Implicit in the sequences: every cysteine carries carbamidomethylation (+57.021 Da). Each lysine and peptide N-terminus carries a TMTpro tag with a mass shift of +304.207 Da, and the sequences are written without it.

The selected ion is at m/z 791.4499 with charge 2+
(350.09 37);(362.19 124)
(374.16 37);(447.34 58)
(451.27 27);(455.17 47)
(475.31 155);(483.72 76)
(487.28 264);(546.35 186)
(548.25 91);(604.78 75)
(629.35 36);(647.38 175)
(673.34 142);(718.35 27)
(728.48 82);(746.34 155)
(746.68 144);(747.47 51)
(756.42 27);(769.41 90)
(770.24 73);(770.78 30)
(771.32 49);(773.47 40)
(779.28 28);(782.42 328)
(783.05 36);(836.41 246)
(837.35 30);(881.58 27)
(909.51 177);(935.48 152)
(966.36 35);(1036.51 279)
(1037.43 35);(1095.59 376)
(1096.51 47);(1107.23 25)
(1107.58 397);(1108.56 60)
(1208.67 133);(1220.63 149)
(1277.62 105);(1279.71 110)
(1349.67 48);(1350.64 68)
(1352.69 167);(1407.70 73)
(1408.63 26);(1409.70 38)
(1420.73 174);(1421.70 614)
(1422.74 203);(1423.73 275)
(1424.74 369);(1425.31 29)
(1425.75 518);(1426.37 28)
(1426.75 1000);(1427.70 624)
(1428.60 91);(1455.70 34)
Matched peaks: {"374.16": "y4", "487.28": "y5", "673.34": "y7", "836.41": "y8", "935.48": "y9", "1036.51": "y10", "1107.58": "y11", "1220.63": "y12", "362.19": "b1", "475.31": "b2", "546.35": "b3", "647.38": "b4", "746.34": "b5", "909.51": "b6", "1095.59": "b8", "1208.67": "b9", "1279.71": "b10", "1350.64": "b11", "1407.70": "b12", "629.35": "b4-H2O", "728.48": "b5-H2O", "447.34": "a2", "881.58": "a6", "782.42": "precursor-H2O++", "837.35": "y8 13C", "1037.43": "y10 13C", "1096.51": "b8 13C", "1108.56": "y11 13C", "1408.63": "b12 13C"}
Sequence: GLATVYGELAAGR, probability 0.99
Modified residues: only the fixed ones
Precursor error: +0.3 ppm
Intensity explained: 44%
Protein match: Beta-lactamase class C penicillin binding protein (KY5_7014c, A0A291QKD1)
Location: 281-293
Residues whose order the peaks leave open: G7-E8

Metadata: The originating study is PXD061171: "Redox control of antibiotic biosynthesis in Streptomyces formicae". Derived from Streptomyces formicae. Sample details: material: whole-cell biomass; medium: SFM agar; time: 5 days growth. The digest was prepared with trypsin. Instrument = Orbitrap Eclipse; fragmentation = CID. The fragment scans are low resolution (about ±0.5 m/z).